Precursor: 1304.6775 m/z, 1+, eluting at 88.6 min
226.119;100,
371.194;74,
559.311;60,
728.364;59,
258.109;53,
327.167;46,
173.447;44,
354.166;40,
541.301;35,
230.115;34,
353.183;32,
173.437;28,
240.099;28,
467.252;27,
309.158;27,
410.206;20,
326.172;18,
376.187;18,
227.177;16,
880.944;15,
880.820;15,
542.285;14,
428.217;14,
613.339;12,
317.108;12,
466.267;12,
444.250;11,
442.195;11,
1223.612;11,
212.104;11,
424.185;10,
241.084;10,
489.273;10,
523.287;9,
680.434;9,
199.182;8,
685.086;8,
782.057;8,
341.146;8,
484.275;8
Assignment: QEILFDPQTTI
Posterior probability: 0.90
Mods: none | Formula: C59H93N13O20 | Precursor mass error: +3.3 ppm | Bonds covered: 4 of 10 | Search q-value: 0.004 | Species: Homo sapiens | Measured neutral mass: 1303.670 Da
Peak annotations:
559.311  y5
258.109  b2
371.194  b3
484.275  b4
541.301  y5-H2O
542.285  y5-NH3
613.339  b5-H2O
728.364  b6-H2O
230.115  a2
309.158  internal PQT-H2O
327.167  internal PQT
341.146  internal DPQ
376.187  internal LFD
428.217  internal PQTT
442.195  internal DPQT
489.273  internal ILFD

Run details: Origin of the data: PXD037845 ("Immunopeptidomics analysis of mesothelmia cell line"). Derived from Homo sapiens. Enzyme field: none; sample not digested. MS/MS acquired on Orbitrap Fusion.